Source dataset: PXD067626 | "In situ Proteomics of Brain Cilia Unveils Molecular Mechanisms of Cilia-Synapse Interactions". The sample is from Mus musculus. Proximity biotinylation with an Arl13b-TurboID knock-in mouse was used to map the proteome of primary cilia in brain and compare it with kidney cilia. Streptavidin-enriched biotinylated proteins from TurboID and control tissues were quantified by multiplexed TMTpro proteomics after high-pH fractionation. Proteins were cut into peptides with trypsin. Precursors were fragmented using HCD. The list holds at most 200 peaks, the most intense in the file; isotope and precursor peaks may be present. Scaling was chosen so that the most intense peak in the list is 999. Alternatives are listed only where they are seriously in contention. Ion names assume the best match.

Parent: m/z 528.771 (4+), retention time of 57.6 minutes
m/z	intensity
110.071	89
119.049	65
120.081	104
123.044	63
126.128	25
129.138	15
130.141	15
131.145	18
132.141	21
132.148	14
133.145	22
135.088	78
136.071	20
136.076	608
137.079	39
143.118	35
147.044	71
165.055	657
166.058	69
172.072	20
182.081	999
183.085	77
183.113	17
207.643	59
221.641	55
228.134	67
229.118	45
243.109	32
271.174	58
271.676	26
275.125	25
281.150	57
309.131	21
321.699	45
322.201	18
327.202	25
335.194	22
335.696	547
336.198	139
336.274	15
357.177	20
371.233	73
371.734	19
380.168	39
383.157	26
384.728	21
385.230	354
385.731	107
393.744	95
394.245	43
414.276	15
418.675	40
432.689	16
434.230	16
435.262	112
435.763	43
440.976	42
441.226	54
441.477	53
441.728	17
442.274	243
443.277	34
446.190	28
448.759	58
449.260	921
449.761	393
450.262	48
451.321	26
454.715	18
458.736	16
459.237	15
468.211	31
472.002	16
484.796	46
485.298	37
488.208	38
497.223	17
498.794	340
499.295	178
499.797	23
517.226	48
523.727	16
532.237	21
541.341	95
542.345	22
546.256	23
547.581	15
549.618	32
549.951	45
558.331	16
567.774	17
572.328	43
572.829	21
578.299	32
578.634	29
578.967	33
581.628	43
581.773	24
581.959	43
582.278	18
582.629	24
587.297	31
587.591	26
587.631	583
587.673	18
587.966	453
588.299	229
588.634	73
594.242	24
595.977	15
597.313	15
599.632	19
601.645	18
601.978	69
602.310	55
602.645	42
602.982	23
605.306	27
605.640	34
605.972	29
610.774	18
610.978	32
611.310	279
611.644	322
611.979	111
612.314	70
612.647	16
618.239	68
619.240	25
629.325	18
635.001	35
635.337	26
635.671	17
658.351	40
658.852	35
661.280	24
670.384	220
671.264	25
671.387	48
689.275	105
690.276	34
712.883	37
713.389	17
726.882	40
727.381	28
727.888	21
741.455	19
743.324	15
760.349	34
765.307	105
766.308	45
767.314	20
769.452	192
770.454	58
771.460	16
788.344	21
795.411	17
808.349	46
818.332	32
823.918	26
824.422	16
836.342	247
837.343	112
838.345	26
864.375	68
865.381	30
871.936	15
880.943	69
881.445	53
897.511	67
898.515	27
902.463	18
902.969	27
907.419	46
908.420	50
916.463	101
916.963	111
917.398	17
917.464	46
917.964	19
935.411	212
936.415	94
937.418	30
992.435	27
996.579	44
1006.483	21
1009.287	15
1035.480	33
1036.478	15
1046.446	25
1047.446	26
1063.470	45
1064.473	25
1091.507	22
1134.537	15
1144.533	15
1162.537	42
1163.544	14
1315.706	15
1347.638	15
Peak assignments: 182.081: y1 +Y, 281.150: y2 +V, 442.274: b1 +[+304.2071]-H, 221.641: b1^2+, 541.341: b2 +V, 271.174: b2^2+, 670.384: b3 +E, 335.696: b3^2+, 769.452: b4 +V, 385.230: b4^2+, 897.511: b5 +Q, 449.260: b5^2+, 996.579: b6 +V, 498.794: b6^2+, 572.328: b7^2+ +F, 1315.706: b9 +GD, 658.351: b9^2+, 726.882: b10^2+ +H, 795.411: b11^2+ +H, 823.918: b12^2+ +G, 549.618: b12^3+, 880.943: b13^2+ +N, 587.631: b13^3+, 916.463: b14^2+ +A, 611.310: b14^3+, 871.936: b13-H2O^2+, 414.276: a1, 741.455: a4, 172.072: int(GN), 228.134: int(VQ), 229.118: int(VE), 243.109: int(GNA), 275.125: int(HH), 309.131: int(HGN), 327.202: int(VQV), 357.177: int(EVQ), 380.168: int(HGNA), 446.190: int(HHGN), 110.071: imm(H), 120.081: imm(F), 136.076: imm(Y), 126.128: reporter, 129.138: reporter, 130.141: reporter, 131.145: reporter, 132.141: reporter, 132.148: reporter, 133.145: reporter, 137.079: imm(Y) iso1, 183.085: y1 iso1, 271.676: b2^2+ iso1, 336.198: b3^2+ iso1, 385.731: b4^2+ iso1, 443.277: b1 iso1, 449.761: b5^2+ iso1, 450.262: b5^2+ iso2, 499.295: b6^2+ iso1, 499.797: b6^2+ iso2, 542.345: b2 iso1, 549.951: b12^3+ iso1, 572.829: b7^2+ iso1, 587.966: b13^3+ iso1, 588.299: b13^3+ iso2, 588.634: b13^3+ iso3, 611.644: b14^3+ iso1, 611.979: b14^3+ iso2, 612.314: b14^3+ iso3, 658.852: b9^2+ iso1, 671.387: b3 iso1, 727.381: b10^2+ iso1, 727.888: b10^2+ iso2, 770.454: b4 iso1, 771.460: b4 iso2, 824.422: b12^2+ iso1, 881.445: b13^2+ iso1, 898.515: b5 iso1, 916.963: b14^2+ iso1, 917.464: b14^2+ iso2, 917.964: b14^2+ iso3
Assignment: [+304.2071]-HVEVQVFGDHHGNAVY (secure, 99%)
Mods: a TMTpro tag on the N-terminus | Bond coverage: 14 of 15 | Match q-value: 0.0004 | Organism: Mus musculus | Measured neutral mass: 2111.055 Da | Order taken from the database: G8-D9